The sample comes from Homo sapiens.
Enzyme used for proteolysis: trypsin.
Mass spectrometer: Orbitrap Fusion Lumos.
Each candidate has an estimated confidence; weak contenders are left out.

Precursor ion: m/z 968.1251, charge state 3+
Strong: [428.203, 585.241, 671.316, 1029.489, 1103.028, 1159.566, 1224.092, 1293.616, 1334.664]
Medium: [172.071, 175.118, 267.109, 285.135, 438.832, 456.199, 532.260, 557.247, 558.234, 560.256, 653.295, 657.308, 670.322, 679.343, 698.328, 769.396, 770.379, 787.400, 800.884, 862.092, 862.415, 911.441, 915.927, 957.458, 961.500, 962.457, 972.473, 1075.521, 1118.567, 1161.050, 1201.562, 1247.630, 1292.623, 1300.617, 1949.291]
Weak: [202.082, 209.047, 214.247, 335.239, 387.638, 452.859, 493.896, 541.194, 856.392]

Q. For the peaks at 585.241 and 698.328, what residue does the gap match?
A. Measured gap 113.087 versus residue mass 113.084: a match to leucine or isoleucine (L/I).

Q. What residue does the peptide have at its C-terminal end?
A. R = arginine.

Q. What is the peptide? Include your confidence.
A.
1. GNFHEIFNLTENERPLAVC[+57.0215]ENGWR - 99%

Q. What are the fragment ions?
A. 175.118 [y1], 532.260 [y4], 1201.562 [y10], 679.343 [y11^2], 800.884 [y13^2], 915.927 [y15^2], 972.473 [y16^2], 1029.489 [y17^2], 1103.028 [y18^2], 1159.566 [y19^2], 1224.092 [y20^2], 1292.623 [y21^2], 172.071 [b2], 456.199 [b4], 585.241 [b5], 698.328 [b6], 856.392 [y14-18^2], 428.203 [a4], 557.247 [a5], 962.457 [precursor-17^3], 267.109 [internal HE], 285.135 [internal FH], 670.322 [internal PLAVC[+57.0215]E]